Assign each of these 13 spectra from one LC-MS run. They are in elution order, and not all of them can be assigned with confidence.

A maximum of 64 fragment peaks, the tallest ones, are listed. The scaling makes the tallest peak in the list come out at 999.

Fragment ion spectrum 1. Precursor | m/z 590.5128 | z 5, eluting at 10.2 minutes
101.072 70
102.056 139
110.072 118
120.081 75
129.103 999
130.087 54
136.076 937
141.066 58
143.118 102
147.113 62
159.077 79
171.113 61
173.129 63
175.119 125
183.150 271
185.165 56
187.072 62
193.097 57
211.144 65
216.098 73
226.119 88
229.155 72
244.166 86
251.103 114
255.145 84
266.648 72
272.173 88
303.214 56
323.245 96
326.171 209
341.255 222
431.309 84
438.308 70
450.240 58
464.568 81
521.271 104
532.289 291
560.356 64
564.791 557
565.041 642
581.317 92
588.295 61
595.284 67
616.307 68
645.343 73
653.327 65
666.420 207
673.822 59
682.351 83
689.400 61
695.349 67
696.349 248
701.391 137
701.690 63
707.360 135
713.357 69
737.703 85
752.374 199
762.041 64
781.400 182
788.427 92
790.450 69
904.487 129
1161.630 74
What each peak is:
| m/z | ion |
|---|---|
| 147.113 | y1 +K |
| 303.214 | y2 +R |
| 431.309 | y3 +K |
| 560.356 | y4 +E |
| 689.400 | y5 +E |
| 790.450 | y6 +T |
| 904.487 | y7 +N |
| 1161.630 | y10 +GTV |
| 581.317 | y10++ |
| 788.427 | y14++ |
| 645.343 | y17+++ +DDK |
| 707.360 | y19+++ +GE |
| 341.255 | b3 +KLV |
| 438.308 | b4 +P |
| 666.420 | b6 +LD |
| 682.351 | b19+++ |
| 129.103 | y1-H2O |
| 130.087 | y1-NH3 |
| 323.245 | b3-H2O |
| 211.144 | b4-NH3++ |
| 326.171 | internal PLD |
| 102.056 | imm E |
| 136.076 | imm Y |
Putative peptide: KLVPLDYGEDDKNATKGTVNTEEKRK
ID confidence: 99%
Competing matches: nothing close
Explained intensity: 45%; Bonds covered: 14 of 25

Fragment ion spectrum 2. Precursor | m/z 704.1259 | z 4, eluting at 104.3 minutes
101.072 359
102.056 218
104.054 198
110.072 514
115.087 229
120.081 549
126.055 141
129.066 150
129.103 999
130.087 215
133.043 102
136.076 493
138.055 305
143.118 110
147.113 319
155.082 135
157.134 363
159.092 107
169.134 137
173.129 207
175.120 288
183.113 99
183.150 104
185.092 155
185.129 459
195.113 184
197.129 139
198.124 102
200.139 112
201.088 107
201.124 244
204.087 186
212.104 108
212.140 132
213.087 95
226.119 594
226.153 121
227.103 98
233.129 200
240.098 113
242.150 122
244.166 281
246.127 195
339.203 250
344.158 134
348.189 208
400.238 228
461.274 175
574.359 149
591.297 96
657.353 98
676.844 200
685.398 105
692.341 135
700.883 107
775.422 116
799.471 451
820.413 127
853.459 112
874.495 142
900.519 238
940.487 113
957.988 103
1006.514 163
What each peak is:
| m/z | ion |
|---|---|
| 147.113 | y1 +K |
| 348.189 | y3 +NS |
| 461.274 | y4 +I |
| 574.359 | y5 +I |
| 799.471 | y7 +PQ |
| 400.238 | y7++ |
| 900.519 | y8 +T |
| 185.129 | b2 +IA |
| 676.844 | b13++ |
| 129.103 | y1-H2O |
| 130.087 | y1-NH3 |
| 157.134 | a2 |
| 339.203 | internal PQI |
| 101.072 | imm Q |
| 102.056 | imm E |
| 110.072 | imm H |
| 136.076 | imm Y |
Putative peptide: IAESNHIKLSGSN[Deamidated]PYTTVTPQIINSK
ID confidence: 30%
Competing matches: IAESN[Deamidated]HIKLSGSNPYTTVTPQIINSK (confidence 30%); IAESNHIKLSGSNPYTTVTPQIINSK via the M+1 peak (confidence 25%)

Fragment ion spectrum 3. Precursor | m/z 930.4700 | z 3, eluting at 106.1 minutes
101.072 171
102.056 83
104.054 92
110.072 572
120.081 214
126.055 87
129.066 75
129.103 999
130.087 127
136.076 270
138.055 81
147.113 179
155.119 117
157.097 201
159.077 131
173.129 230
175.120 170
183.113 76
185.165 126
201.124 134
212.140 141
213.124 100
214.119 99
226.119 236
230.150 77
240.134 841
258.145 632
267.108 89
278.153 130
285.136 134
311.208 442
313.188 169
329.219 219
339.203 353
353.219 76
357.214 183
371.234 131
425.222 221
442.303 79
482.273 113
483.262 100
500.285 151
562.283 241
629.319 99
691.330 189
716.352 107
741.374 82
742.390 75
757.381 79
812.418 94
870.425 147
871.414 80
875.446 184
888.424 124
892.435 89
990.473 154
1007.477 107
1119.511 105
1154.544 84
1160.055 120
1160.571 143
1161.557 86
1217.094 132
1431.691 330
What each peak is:
| m/z | ion |
|---|---|
| 147.113 | y1 +K |
| 278.153 | y2 +M |
| 425.222 | y3 +F |
| 562.283 | y4 +H |
| 691.330 | y5 +E |
| 875.446 | y7 +AI |
| 990.473 | y8 +D |
| 1119.511 | y9 +E |
| 1431.691 | y12 +PSK |
| 716.352 | y12++ |
| 1217.094 | y21++ |
| 157.097 | b2 +VG |
| 258.145 | b3 +T |
| 357.214 | b4 +V |
| 130.087 | y1-NH3 |
| 240.134 | b3-H2O |
| 339.203 | b4-H2O |
| 129.103 | a2 |
| 230.150 | a3 |
| 329.219 | a4 |
| 159.077 | internal GT |
| 173.129 | internal TV-CO |
| 183.113 | internal TV-H2O |
| 201.124 | internal TV |
| 267.108 | internal EH |
| 285.136 | internal HF |
| 313.188 | internal PSK |
| 101.072 | imm Q |
| 102.056 | imm E |
| 104.054 | imm M |
| 110.072 | imm H |
| 120.081 | imm F |
Putative peptide: VGTVIGSN[Deamidated]KLEQMPSKEDAIEHFMK
ID confidence: 45%
Competing matches: VGTVIGSNKLEQ[Deamidated]MPSKEDAIEHFMK (confidence 35%); VGTVIGSNKLEQMPSKEDAIEHFMK via the M+1 peak (confidence 20%)

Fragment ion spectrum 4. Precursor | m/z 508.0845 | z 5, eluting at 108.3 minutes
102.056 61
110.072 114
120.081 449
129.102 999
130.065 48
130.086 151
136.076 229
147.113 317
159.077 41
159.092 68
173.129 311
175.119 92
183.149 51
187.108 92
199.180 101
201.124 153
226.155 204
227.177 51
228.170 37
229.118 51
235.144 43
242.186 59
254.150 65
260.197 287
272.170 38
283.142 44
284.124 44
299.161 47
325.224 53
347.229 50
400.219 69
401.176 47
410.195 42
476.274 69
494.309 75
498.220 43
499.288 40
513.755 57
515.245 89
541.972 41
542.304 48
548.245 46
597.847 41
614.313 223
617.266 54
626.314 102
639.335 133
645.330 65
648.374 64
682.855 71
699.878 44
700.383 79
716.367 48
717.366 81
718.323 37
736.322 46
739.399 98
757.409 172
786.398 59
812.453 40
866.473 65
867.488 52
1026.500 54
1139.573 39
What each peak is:
| m/z | ion |
|---|---|
| 147.113 | y1 +K |
| 260.197 | y2 +I |
| 700.383 | y6 |
| 757.409 | y7 +G |
| 699.878 | y13++ |
| 812.453 | y15++ +PK |
| 541.972 | y15+++ |
| 228.170 | b2 +VK |
| 400.219 | b4 +GD |
| 499.288 | b5 +V |
| 614.313 | b6 +D |
| 129.102 | y1-H2O |
| 130.086 | y1-NH3 |
| 242.186 | y2-H2O |
| 739.399 | y7-H2O |
| 867.488 | y8-H2O |
| 284.124 | internal GPE |
| 325.224 | internal PKV |
| 626.314 | internal PKVEGD |
| 102.056 | imm E |
| 542.304 | y15+++ isotope |
Putative peptide: VKGDVDVSLPKVEGDLKGPEVDIK
ID confidence: 90%
Competing matches: nothing close
Explained intensity: 45%; Bonds covered: 10 of 23

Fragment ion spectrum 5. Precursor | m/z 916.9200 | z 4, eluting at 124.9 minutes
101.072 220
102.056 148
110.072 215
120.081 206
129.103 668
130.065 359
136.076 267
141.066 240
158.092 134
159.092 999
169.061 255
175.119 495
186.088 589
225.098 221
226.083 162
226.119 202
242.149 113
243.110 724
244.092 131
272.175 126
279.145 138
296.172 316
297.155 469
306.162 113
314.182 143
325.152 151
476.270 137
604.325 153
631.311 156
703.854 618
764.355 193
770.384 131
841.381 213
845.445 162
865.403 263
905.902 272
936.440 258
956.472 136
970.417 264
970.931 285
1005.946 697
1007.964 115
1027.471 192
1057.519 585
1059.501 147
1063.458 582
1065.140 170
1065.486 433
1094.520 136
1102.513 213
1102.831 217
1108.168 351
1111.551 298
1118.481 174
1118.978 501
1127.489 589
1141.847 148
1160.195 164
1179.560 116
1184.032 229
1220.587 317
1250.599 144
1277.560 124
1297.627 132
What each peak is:
| m/z | ion |
|---|---|
| 175.119 | y1 +R |
| 306.162 | y2 +M |
| 476.270 | y4 +AV |
| 604.325 | y5 +Q |
| 764.355 | y6 +C[Carbamidomethyl] |
| 865.403 | y7 +T |
| 936.440 | y8 +A |
| 1179.560 | y11 +GSV |
| 1250.599 | y12 +A |
| 703.854 | y13++ +R |
| 841.381 | y15++ +C[Carbamidomethyl]D |
| 905.902 | y16++ +E |
| 970.417 | y17++ +E |
| 1005.946 | y18++ +A |
| 1063.458 | y19++ +D |
| 1127.489 | y20++ +Q |
| 1184.032 | y21++ +I |
| 1027.471 | y26+++ |
| 1108.168 | y28+++ +EI |
| 1160.195 | y30+++ +GV |
| 186.088 | b2 +AN |
| 243.110 | b3 +G |
| 1111.551 | b10 |
| 1297.627 | b11 +W |
| 1118.481 | y20-H2O++ |
| 1118.978 | y20-NH3++ |
| 169.061 | b2-NH3 |
| 225.098 | b3-H2O |
| 226.083 | b3-NH3 |
| 325.152 | b4-NH3 |
| 1094.520 | b10-NH3 |
| 158.092 | a2 |
| 242.149 | internal IQ |
| 244.092 | internal QD |
| 101.072 | imm Q |
| 102.056 | imm E |
| 159.092 | imm W |
Putative peptide: ANGVEINREQWIQDAEEC[Carbamidomethyl]DRAGSVATC[Carbamidomethyl]QAVMR via the M+1 peak
ID confidence: 65%
Competing matches: ANGVEINREQWIQ[Deamidated]DAEEC[Carbamidomethyl]DRAGSVATC[Carbamidomethyl]QAVMR (confidence 25%)

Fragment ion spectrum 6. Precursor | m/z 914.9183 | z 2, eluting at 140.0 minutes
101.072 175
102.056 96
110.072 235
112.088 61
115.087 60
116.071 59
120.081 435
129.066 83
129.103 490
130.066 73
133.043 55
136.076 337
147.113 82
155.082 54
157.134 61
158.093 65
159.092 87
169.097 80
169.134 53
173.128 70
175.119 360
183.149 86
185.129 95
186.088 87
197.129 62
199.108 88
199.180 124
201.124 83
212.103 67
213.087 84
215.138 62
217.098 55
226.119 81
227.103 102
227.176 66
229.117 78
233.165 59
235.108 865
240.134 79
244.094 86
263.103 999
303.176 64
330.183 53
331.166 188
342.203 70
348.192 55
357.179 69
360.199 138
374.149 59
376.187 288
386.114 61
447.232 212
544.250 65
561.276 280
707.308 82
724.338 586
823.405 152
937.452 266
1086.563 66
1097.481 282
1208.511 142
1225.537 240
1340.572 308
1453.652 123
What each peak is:
| m/z | ion |
|---|---|
| 175.119 | y1 +R |
| 303.176 | y2 +Q |
| 360.199 | y3 +G |
| 447.232 | y4 +S |
| 561.276 | y5 +N |
| 724.338 | y6 +Y |
| 823.405 | y7 +V |
| 937.452 | y8 +N |
| 1097.481 | y9 +C[Carbamidomethyl] |
| 1225.537 | y10 +Q |
| 1340.572 | y11 +D |
| 1453.652 | y12 +L |
| 263.103 | b2 +N[Deamidated]F |
| 376.187 | b3 +I |
| 158.093 | y1-NH3 |
| 544.250 | y5-NH3 |
| 707.308 | y6-NH3 |
| 1208.511 | y10-NH3 |
| 235.108 | a2 |
| 348.192 | a3 |
| 186.088 | internal GQ |
| 199.180 | internal IL-CO |
| 201.124 | internal LD-CO |
| 227.176 | internal IL |
| 229.117 | internal LD |
| 244.094 | internal DQ |
| 342.203 | internal ILD |
| 357.179 | internal LDQ |
| 374.149 | internal C[Carbamidomethyl]NV |
| 101.072 | imm Q |
| 112.088 | imm R-NH3 |
| 120.081 | imm F |
| 133.043 | imm C(cam) |
| 136.076 | imm Y |
Putative peptide: N[Deamidated]FILDQC[Carbamidomethyl]NVYNSGQR
ID confidence: 99%
Competing matches: nothing close
Explained intensity: 72%; Bonds covered: 13 of 14

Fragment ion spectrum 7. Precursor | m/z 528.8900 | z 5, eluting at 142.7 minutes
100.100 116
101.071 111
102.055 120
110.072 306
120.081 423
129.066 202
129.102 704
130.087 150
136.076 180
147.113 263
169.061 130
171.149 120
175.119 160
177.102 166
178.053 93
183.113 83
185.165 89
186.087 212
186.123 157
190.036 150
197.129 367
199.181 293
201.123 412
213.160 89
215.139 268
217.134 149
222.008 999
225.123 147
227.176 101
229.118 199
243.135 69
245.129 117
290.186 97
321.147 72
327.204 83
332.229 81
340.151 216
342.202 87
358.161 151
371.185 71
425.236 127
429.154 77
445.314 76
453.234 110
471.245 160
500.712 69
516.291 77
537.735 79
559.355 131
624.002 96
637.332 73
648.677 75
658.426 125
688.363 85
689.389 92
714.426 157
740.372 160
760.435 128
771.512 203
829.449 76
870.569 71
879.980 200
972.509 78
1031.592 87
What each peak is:
| m/z | ion |
|---|---|
| 147.113 | y1 +K |
| 332.229 | y3 +GK |
| 445.314 | y4 +L |
| 559.355 | y5 +N |
| 658.426 | y6 +V |
| 771.512 | y7 +L |
| 870.569 | y8 +V |
| 714.426 | y12++ |
| 829.449 | y14++ +DD |
| 879.980 | y15++ +T |
| 972.509 | y17++ +GQ |
| 648.677 | y17+++ |
| 243.135 | b2 +EI |
| 358.161 | b3 +D |
| 471.245 | b4 +L |
| 129.102 | y1-H2O |
| 130.087 | y1-NH3 |
| 225.123 | b2-H2O |
| 340.151 | b3-H2O |
| 453.234 | b4-H2O |
| 102.055 | a1 |
| 215.139 | a2 |
| 327.204 | internal LVN |
| 342.202 | internal IDL |
| 101.071 | imm Q |
| 110.072 | imm H |
| 136.076 | imm Y |
Putative peptide: EIDLLLGQTDDTRYHVLVNLGKK
ID confidence: 90%
Competing matches: nothing close
Explained intensity: 41%; Bonds covered: 14 of 22

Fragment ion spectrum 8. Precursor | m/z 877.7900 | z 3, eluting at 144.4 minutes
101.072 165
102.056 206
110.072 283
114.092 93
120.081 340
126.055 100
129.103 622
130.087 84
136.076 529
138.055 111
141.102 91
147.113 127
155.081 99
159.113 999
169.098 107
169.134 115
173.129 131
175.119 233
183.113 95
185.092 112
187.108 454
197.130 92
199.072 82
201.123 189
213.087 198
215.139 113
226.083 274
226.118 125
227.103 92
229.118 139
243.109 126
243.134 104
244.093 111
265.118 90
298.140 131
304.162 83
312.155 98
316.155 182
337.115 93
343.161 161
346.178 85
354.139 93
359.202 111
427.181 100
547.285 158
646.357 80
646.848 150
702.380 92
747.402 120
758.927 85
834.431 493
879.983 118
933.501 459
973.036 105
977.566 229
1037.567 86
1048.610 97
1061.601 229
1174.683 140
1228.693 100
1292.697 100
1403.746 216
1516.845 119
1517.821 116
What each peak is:
| m/z | ion |
|---|---|
| 175.119 | y1 +R |
| 359.202 | y3 +PS |
| 547.285 | y5 +TS |
| 646.357 | y6 +V |
| 747.402 | y7 +T |
| 834.431 | y8 +S |
| 933.501 | y9 +V |
| 1061.601 | y10 +K |
| 1174.683 | y11 +L |
| 1403.746 | y13 +ND |
| 702.380 | y13++ |
| 1516.845 | y14 +I |
| 758.927 | y14++ |
| 879.983 | y16++ +EI |
| 973.036 | y18++ +SV |
| 1037.567 | y19++ +E |
| 187.108 | b2 +SV |
| 316.155 | b3 +E |
| 169.098 | b2-H2O |
| 298.140 | b3-H2O |
| 159.113 | a2 |
| 173.129 | internal TV-CO |
| 183.113 | internal TV-H2O |
| 185.092 | internal SP |
| 201.123 | internal TV |
| 215.139 | internal EI-CO |
| 226.083 | internal EN-H2O |
| 229.118 | internal VE |
| 243.109 | internal NQ |
| 243.134 | internal EI |
| 244.093 | internal EN |
| 343.161 | internal VEN |
| 101.072 | imm Q |
| 102.056 | imm E |
Putative peptide: SVENQESVEIINDLKVSTVTSPSR
ID confidence: 99%
Competing matches: nothing close
Explained intensity: 59%; Bonds covered: 16 of 23

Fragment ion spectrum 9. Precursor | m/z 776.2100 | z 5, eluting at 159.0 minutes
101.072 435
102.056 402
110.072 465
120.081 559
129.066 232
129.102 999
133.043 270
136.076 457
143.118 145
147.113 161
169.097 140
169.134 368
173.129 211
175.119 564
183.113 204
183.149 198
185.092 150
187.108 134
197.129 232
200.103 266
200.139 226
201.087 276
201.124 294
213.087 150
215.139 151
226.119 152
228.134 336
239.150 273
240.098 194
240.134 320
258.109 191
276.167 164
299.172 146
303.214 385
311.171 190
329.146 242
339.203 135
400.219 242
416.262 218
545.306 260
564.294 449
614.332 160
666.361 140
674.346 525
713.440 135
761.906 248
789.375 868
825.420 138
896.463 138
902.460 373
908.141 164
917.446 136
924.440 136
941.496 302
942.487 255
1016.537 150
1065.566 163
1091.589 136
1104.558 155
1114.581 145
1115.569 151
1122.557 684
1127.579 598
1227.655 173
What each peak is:
| m/z | ion |
|---|---|
| 175.119 | y1 +R |
| 416.262 | y3 +LQ |
| 545.306 | y4 +E |
| 674.346 | y5 +E |
| 789.375 | y6 +D |
| 902.460 | y7 +L |
| 761.906 | y12++ |
| 941.496 | y23+++ |
| 239.150 | b2-H2O |
| 240.134 | b2-NH3 |
| 120.081 | b2-H2O++ |
| 311.171 | b3-NH3 |
| 666.361 | b6-H2O |
| 924.440 | b8-NH3 |
| 101.072 | a1 |
| 299.172 | internal AQV |
| 102.056 | imm E |
| 110.072 | imm H |
Putative peptide: QKAQVEQELTTLRLQLEETDHQKNLLDEELQR via the M+1 peak
ID confidence: 90%
Competing matches: nothing close
Explained intensity: 36%; Bonds covered: 8 of 31

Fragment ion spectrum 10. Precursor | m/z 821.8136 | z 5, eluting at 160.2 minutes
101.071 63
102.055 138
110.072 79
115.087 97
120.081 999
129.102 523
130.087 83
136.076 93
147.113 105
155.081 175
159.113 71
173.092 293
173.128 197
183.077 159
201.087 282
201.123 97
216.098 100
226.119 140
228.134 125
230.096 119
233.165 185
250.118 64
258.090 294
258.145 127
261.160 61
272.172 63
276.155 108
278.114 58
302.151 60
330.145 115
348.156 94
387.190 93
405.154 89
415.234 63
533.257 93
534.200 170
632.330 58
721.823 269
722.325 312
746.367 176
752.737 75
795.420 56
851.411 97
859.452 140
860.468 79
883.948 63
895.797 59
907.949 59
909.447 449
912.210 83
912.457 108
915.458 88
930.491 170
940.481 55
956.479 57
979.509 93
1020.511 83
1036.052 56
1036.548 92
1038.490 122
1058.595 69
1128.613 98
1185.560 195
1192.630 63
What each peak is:
| m/z | ion |
|---|---|
| 147.113 | y1 +K |
| 276.155 | y2 +E |
| 533.257 | y4 +QE |
| 632.330 | y5 +V |
| 746.367 | y6 +N |
| 859.452 | y7 +I |
| 930.491 | y8 +A |
| 1058.595 | y9 +K |
| 851.411 | y14++ |
| 915.458 | y15++ +K |
| 979.509 | y16++ +K |
| 1036.052 | y17++ +I |
| 1192.630 | y20++ +EAL |
| 795.420 | y20+++ |
| 895.797 | y23+++ +DSV |
| 201.087 | b2 +EA |
| 348.156 | b3 +F |
| 129.102 | y1-H2O |
| 130.087 | y1-NH3 |
| 258.145 | y2-H2O |
| 387.190 | y3-H2O |
| 183.077 | b2-H2O |
| 330.145 | b3-H2O |
| 102.055 | a1 |
| 173.092 | a2 |
| 173.128 | internal SL-CO |
| 201.123 | internal SL |
| 216.098 | internal NT |
| 228.134 | internal LN |
| 233.165 | internal FL-CO |
| 261.160 | internal FL |
| 101.071 | imm Q |
| 110.072 | imm H |
| 120.081 | imm F |
| 1036.548 | y17++ isotope |
Putative peptide: EAFLNTEDKGDSLDSVEALIKKHEDFDKAINVQEEK
ID confidence: 90%
Competing matches: nothing close
Explained intensity: 59%; Bonds covered: 16 of 35

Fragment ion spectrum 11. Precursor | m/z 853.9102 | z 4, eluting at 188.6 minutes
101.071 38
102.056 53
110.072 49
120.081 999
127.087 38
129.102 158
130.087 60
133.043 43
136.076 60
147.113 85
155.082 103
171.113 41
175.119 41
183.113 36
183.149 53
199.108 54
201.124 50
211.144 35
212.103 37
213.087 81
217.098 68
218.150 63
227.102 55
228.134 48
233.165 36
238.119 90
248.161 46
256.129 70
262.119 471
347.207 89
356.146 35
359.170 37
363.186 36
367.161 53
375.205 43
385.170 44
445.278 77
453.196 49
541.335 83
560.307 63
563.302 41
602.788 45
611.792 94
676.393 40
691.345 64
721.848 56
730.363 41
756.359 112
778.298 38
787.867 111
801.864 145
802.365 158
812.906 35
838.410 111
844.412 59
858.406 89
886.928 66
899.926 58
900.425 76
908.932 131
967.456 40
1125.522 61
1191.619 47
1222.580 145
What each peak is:
| m/z | ion |
|---|---|
| 147.113 | y1 +K |
| 218.150 | y2 +A |
| 445.278 | y4 +NL |
| 560.307 | y5 +D |
| 691.345 | y6 +M |
| 838.410 | y7 +F |
| 967.456 | y8 +E |
| 1125.522 | y10 +GT |
| 1222.580 | y11 +P |
| 611.792 | y11++ |
| 262.119 | b3 +GGF |
| 375.205 | b4 +L |
| 129.102 | y1-H2O |
| 130.087 | y1-NH3 |
| 201.124 | y2-NH3 |
| 602.788 | y11-H2O++ |
| 347.207 | a4 |
| 127.087 | internal PG-CO |
| 155.082 | internal PG |
| 171.113 | internal TP-CO |
| 183.149 | internal LP-CO |
| 199.108 | internal TP |
| 211.144 | internal LP |
| 227.102 | internal PE |
| 228.134 | internal NL |
| 238.119 | internal TPG-H2O |
| 256.129 | internal TPG |
| 356.146 | internal PEE |
| 385.170 | internal PGTE |
| 453.196 | internal PPEE |
| 102.056 | imm E |
| 120.081 | imm F |
| 133.043 | imm C(cam) |
Putative peptide: GGFLPPEEIKERFDSNC[Carbamidomethyl]ITPGTEFMDNLAK
ID confidence: 90%
Competing matches: nothing close
Explained intensity: 64%; Bonds covered: 11 of 29

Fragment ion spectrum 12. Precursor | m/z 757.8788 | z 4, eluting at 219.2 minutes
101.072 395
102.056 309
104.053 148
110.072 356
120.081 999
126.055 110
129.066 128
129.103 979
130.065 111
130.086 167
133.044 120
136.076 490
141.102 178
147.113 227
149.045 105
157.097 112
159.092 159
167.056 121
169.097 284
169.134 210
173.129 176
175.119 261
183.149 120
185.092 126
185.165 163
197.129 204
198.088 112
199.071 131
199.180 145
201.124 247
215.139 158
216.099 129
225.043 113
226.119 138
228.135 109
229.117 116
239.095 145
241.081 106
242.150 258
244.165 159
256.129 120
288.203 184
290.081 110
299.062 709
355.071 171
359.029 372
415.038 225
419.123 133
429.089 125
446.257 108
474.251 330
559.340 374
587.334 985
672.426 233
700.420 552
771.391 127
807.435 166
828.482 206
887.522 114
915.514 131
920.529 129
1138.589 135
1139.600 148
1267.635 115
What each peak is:
| m/z | ion |
|---|---|
| 147.113 | y1 +K |
| 807.435 | y6 |
| 920.529 | y7 +I |
| 1138.589 | y9 +SM |
| 1267.635 | y10 +E |
| 474.251 | b4 |
| 587.334 | b5 +I |
| 700.420 | b6 +L |
| 828.482 | b7 +Q |
| 915.514 | b8 +S |
| 129.103 | y1-H2O |
| 130.086 | y1-NH3 |
| 229.117 | b4-NH3++ |
| 446.257 | a4 |
| 559.340 | a5 |
| 672.426 | a6 |
| 887.522 | a8 |
| 256.129 | internal SPA |
| 419.123 | internal C[Carbamidomethyl]EE |
| 101.072 | imm Q |
| 102.056 | imm E |
| 104.053 | imm M |
| 120.081 | imm F |
| 133.044 | imm C(cam) |
| 1139.600 | y9 isotope |
Putative peptide: RVSMILQSPAFC[Carbamidomethyl]EELESMIQEQFKK
ID confidence: 90%
Competing matches: nothing close
Explained intensity: 50%; Bonds covered: 10 of 24

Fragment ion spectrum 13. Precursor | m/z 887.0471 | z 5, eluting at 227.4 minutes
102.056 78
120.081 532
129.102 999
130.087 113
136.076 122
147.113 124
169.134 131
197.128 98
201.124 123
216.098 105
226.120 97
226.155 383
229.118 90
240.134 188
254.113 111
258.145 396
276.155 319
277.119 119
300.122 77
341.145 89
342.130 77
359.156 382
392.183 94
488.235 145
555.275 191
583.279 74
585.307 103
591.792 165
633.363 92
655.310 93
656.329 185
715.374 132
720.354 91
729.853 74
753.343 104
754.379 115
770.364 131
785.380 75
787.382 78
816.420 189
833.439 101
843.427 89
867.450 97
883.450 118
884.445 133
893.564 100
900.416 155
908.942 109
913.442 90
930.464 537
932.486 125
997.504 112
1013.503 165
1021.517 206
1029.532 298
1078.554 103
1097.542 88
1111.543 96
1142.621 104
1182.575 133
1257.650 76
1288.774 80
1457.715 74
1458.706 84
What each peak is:
| m/z | ion |
|---|---|
| 147.113 | y1 +K |
| 276.155 | y2 +E |
| 488.235 | y4 +PD |
| 715.374 | y6 +AR |
| 816.420 | y7 +T |
| 930.464 | y8 +N |
| 1029.532 | y9 +V |
| 1142.621 | y10 +I |
| 1257.650 | y11 +D |
| 1457.715 | y13 +AE |
| 843.427 | y15++ +LD |
| 908.942 | y16++ +M |
| 1021.517 | y18++ +PK |
| 359.156 | b3 +KDD |
| 555.275 | b5 +PV |
| 656.329 | b6 +T |
| 770.364 | b7 +N |
| 883.450 | b8 +L |
| 997.504 | b9 +N |
| 1111.543 | b10 +N |
| 1182.575 | b11 +A |
| 591.792 | b11++ |
| 1458.706 | b13 +FE |
| 729.853 | b13++ |
| 129.102 | y1-H2O |
| 130.087 | y1-NH3 |
| 258.145 | y2-H2O |
| 913.442 | y8-NH3 |
| 720.354 | y13-H2O++ |
| 900.416 | y16-NH3++ |
| 226.120 | b2-H2O |
| 341.145 | b3-H2O |
| 342.130 | b3-NH3 |
| 753.343 | b7-NH3 |
| 583.279 | b11-NH3++ |
| 169.134 | internal PV-CO |
| 197.128 | internal PV |
| 201.124 | internal VT |
| 216.098 | internal TN |
| 226.155 | internal PK |
| 229.118 | internal EV |
| 277.119 | internal FE |
| 392.183 | internal YLD |
| 585.307 | internal PKMLD |
| 102.056 | imm E |
| 120.081 | imm F |
| 136.076 | imm Y |
Putative peptide: KDDPVTNLNNAFEVAEKYLDIPKMLDAEDIVNTARPDEK
ID confidence: 99%
Competing matches: nothing close
Explained intensity: 82%; Bonds covered: 22 of 38

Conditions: The sample was sourced from Homo sapiens. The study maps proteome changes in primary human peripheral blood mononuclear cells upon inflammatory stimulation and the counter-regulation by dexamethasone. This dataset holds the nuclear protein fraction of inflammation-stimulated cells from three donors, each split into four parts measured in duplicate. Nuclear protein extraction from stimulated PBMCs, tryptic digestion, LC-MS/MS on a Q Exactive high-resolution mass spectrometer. Conditions of this sample: material: peripheral blood mononuclear cells; treatment: inflammatory stimulation; extract: nuclear proteins; method: Q Exactive LC-MS/MS. The proteins underwent trypsin digestion. Acquired with HCD fragmentation.